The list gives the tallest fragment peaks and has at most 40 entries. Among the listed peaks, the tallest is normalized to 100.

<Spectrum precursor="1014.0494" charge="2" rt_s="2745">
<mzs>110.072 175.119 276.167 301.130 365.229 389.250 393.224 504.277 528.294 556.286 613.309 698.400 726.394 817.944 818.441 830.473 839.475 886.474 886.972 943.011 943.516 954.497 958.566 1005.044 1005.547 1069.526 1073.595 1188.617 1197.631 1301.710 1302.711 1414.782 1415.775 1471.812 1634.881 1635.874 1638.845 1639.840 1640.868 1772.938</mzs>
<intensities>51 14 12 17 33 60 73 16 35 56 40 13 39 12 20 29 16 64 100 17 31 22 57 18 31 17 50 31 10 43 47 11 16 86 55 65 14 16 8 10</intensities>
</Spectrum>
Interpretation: AAIHYGILDDKGGLVDITR - very strong
Mods: none
Theoretical neutral mass: 2026.0847 Da
Intensity explained: 99%
From protein: Cysteine-rich secretory protein LCCL domain-containing 2 (CRISPLD2, Q9H0B8)
Location: 334-352
Species: Homo sapiens
Peaks accounted for: imm H 110.072, y1 175.119, y2 276.167, internal HY 301.130, a4 365.229, y3 389.250, b4 393.224, y4 504.277, y10-H2O²⁺ 528.294, b5 556.286, b6 613.309, a7 698.400, b7 726.394, y15²⁺ 817.944, y15²⁺ iso1 818.441, y8 830.473, b8 839.475, y16²⁺ 886.474, y16²⁺ iso1 886.972, y17²⁺ 943.011, y17²⁺ iso1 943.516, b9 954.497, y9 958.566, prec-H2O²⁺ 1005.044, prec-NH3²⁺ 1005.547, b10 1069.526, y10 1073.595, y11 1188.617, b11 1197.631, y12 1301.710, y12 iso1 1302.711, y13 1414.782, y13 iso1 1415.775, y14 1471.812, y15 1634.881, y15 iso1 1635.874, b16 1638.845, b16 iso1 1639.840

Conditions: Sample from Homo sapiens. Digestion protease: trypsin. Dissociation method: HCD.